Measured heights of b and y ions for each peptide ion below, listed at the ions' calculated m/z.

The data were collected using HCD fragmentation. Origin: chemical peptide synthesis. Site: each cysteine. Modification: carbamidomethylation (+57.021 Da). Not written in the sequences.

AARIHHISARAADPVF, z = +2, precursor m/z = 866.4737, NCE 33
    686.385/41 (b6)
    685.874/100 (b13^2)
    628.360/1 (b12^2)
    557.323/2 (b10^2)
    549.326/1 (b5)
    362.207/1 (y3)
    299.183/2 (b3)

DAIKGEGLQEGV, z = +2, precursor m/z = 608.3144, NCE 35
    1098.543/4 (b11)
    1041.521/5 (b10)
    1029.557/3 (y10)
    916.473/16 (y9)
    912.479/18 (b9)
    788.378/2 (y8)
    784.420/37 (b8)
    671.336/49 (b7)
    614.314/28 (b6)
    521.264/4 (b10^2)
    485.272/91 (b5)
    456.743/4 (b9^2)
    432.209/8 (y4)
    428.250/3 (b4)
    392.714/5 (b8^2)
    336.172/2 (b7^2)
    304.150/13 (y3)
    300.155/19 (b3)
    187.071/47 (b2)
    175.108/100 (y2)
    118.086/71 (y1)

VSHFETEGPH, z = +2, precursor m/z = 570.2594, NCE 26
    1040.443/4 (y9)
    953.411/6 (y8)
    887.389/6 (b8)
    816.352/41 (y7)
    669.284/17 (y6)
    600.278/7 (b5)
    540.241/8 (y5)
    520.725/44 (y9^2)
    477.209/100 (y8^2)
    471.235/7 (b4)
    439.194/4 (y4)
    324.167/22 (b3)
    310.151/12 (y3)
    253.130/30 (y2)
    187.108/3 (b2)
    156.077/60 (y1)

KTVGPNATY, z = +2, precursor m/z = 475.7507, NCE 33
    769.420/24 (b8)
    721.352/1 (y7)
    668.373/55 (b7)
    622.283/3 (y6)
    597.336/42 (b6)
    565.262/3 (y5)
    483.293/4 (b5)
    386.240/10 (b4)
    385.214/4 (b8^2)
    334.690/8 (b7^2)
    329.218/13 (b3)
    299.171/6 (b6^2)
    283.129/40 (y2)
    230.150/7 (b2)
    182.081/100 (y1)

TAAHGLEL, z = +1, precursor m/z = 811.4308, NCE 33
    710.383/3 (y7)
    680.336/54 (b7)
    639.346/19 (y6)
    568.309/65 (y5)
    551.294/64 (b6)
    438.210/100 (b5)
    381.188/65 (b4)
    261.145/5 (y2)
    244.129/5 (b3)
    173.092/8 (b2)

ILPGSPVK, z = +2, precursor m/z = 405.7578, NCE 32
    697.424/1 (y7)
    584.340/100 (y6)
    487.287/29 (y5)
    430.266/14 (y4)
    343.234/49 (y3)
    292.674/96 (y6^2)
    246.181/5 (y2)
    227.175/19 (b2)
    147.113/26 (y1)

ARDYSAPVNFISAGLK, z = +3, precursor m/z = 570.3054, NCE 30
    1121.537/2 (b10)
    1045.604/3 (y10)
    974.469/12 (b9)
    948.551/7 (y9)
    860.426/18 (b8)
    849.483/42 (y8)
    735.440/21 (y7)
    664.305/100 (b6)
    593.268/9 (b5)
    588.372/30 (y6)
    561.272/5 (b10^2)
    523.306/11 (y10^2)
    506.236/2 (b4)
    487.738/2 (b9^2)
    475.287/29 (y5)
    388.255/6 (y4)
    381.182/18 (b7^2)
    368.224/1 (y7^2)
    343.172/1 (b3)
    332.656/3 (b6^2)
    317.218/5 (y3)
    260.197/2 (y2)
    147.113/5 (y1)

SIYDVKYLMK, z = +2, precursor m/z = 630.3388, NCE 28
    1113.565/10 (b9)
    1059.554/100 (y8)
    896.491/32 (y7)
    869.440/8 (b7)
    781.464/19 (y6)
    682.396/16 (y5)
    586.823/8 (y9^2)
    554.301/13 (y4)
    530.281/86 (y8^2)
    479.214/9 (b4)
    391.237/8 (y3)
    278.153/7 (y2)
    201.123/36 (b2)
    147.113/42 (y1)

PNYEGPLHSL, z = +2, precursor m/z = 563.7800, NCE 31
    1029.500/40 (y9)
    915.457/31 (y8)
    752.394/28 (y7)
    623.351/54 (y6)
    504.209/17 (b4)
    454.717/21 (b8^2)
    375.166/22 (b3)
    356.193/58 (y3)
    212.103/100 (b2)
    132.102/36 (y1)
    110.071/60 (imm(H))

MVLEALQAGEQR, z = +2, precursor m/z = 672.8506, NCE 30
    1213.654/6 (y11)
    1114.585/84 (y10)
    1001.501/76 (y9)
    872.458/100 (y8)
    856.460/4 (b8)
    801.421/76 (y7)
    785.423/3 (b7)
    688.337/89 (y6)
    657.364/6 (b6)
    560.279/66 (y5)
    557.796/7 (y10^2)
    544.280/17 (b5)
    489.242/47 (y4)
    473.243/15 (b4)
    432.220/7 (y3)
    344.200/25 (b3)
    303.178/21 (y2)
    231.116/87 (b2)
    175.119/8 (y1)